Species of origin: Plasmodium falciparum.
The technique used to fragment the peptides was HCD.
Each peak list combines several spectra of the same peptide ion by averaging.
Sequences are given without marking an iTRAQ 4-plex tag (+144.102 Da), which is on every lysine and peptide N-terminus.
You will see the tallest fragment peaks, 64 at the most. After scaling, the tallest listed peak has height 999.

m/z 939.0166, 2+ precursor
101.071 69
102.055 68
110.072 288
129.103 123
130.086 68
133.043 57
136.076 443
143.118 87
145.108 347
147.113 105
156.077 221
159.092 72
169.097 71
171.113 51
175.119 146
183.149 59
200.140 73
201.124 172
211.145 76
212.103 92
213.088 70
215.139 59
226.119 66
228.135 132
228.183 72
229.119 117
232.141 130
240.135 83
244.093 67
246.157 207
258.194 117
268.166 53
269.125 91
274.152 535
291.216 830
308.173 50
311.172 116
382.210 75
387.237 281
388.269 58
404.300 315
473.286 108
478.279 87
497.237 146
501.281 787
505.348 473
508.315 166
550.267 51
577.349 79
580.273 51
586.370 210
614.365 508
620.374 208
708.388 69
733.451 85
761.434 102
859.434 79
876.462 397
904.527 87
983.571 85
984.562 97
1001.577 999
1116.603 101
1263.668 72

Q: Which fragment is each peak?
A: y1 +K at 291.216, y2 +L at 404.300, y3 +T at 505.348, y4 +D at 620.374, y7 +GNI at 904.527, y8 +P at 1001.577, y9 +D at 1116.603, y10 +F at 1263.668, b1 +E at 274.152, b2 +I at 387.237, b3 +N at 501.281, b4 +L at 614.365, b5 +F at 761.434, b6 +D at 876.462, y8-H2O at 983.571, b6-NH3 at 859.434, a1 at 246.157, a3 at 473.286, a4 at 586.370, int(IN-CO) at 200.140, int(ID-CO) at 201.124, int(DP) at 213.088, int(TL) at 215.139, int(IN) at 228.135, int(ID) at 229.119, int(PGN) at 269.125, int(PGNI) at 382.210, int(PGNID) at 497.237, imm(E) at 102.055, cleaved tag at 145.108, y8-H2O M+1 at 984.562

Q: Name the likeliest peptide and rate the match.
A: EINLFDPGNIDTLK (confident, 99%)

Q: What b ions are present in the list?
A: b1, b2, b3, b4, b5 and b6.

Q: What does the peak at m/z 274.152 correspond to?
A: m/z 274.152 is identified as b1, representing the first residue (E), charge 1+.